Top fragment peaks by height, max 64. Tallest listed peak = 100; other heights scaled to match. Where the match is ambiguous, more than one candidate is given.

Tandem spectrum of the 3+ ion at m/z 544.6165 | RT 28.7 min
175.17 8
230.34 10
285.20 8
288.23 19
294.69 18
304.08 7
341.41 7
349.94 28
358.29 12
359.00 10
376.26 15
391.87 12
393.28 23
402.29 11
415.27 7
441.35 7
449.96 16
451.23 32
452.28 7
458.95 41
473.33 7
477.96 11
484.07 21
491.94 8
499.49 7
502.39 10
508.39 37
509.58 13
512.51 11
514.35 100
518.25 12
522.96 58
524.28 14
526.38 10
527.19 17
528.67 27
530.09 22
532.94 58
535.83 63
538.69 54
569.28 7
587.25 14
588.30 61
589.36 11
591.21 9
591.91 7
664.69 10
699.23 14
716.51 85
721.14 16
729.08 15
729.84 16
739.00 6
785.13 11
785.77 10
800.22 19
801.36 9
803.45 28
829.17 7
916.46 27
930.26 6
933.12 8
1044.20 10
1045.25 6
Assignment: [TMT6plex]-QTQESIQHFER
Confidence: confident
Other contenders: none in contention
Molecular formula: C67[13C]4H111N20[15N]O23
Error: +0.6 ppm
Share of listed intensity explained: 43%
Backbone bonds with an ion: 7 of 10
Source protein: Putative monooxygenase p33MONOX (KIAA1191, Q96A73)
Precursor neutral mass: 1630.828 Da
Fragment annotation:
175.17 8 y1
230.34 10 ?
285.20 8 ?
288.23 19 ?
294.69 18 ?
304.08 7 y2
341.41 7 ?
349.94 28 ?
358.29 12 b1
359.00 10 ?
376.26 15 ?
391.87 12 y9 3+
393.28 23 b5-H2O 2+
402.29 11 b5 2+
415.27 7 y6 2+
441.35 7 b2-H2O
449.96 16 b6-H2O 2+ or y7-H2O 2+
451.23 32 y3
452.28 7 y3 isotope
458.95 41 b6 2+ or y7 2+
473.33 7 ?
477.96 11 ?
484.07 21 ?
491.94 8 ?
499.49 7 ?
502.39 10 ?
508.39 37 ?
509.58 13 ?
512.51 11 ?
514.35 100 ?
518.25 12 ?
522.96 58 b7 2+
524.28 14 ?
526.38 10 ?
527.19 17 ?
528.67 27 ?
530.09 22 ?
532.94 58 ?
535.83 63 ?
538.69 54 prec-H2O 3+
569.28 7 b3-H2O
587.25 14 b3 or y9 2+
588.30 61 y4
589.36 11 y4 isotope
591.21 9 b8 2+
591.91 7 ?
664.69 10 ?
699.23 14 ?
716.51 85 b4 or y5
721.14 16 ?
729.08 15 ?
729.84 16 b10 2+
739.00 6 ?
785.13 11 ?
785.77 10 ?
800.22 19 ?
801.36 9 ?
803.45 28 b5
829.17 7 ?
916.46 27 y7 or b6
930.26 6 ?
933.12 8 ?
1044.20 10 ?
1045.25 6 ?

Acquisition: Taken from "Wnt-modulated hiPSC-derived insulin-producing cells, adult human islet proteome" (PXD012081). Sampled organism(s): Homo sapiens. Sample details: run type: fraction series; material: hiPSC-derived pancreatic endocrine cells and adult pancreatic islets (mixed in TMT pool); extract: basic pH reversed-phase peptide fraction. Enzyme used for proteolysis: trypsin. MS2 spectra: CID, acquired on Orbitrap Fusion. Low-resolution MS/MS; allow 0.5 m/z on fragment masses.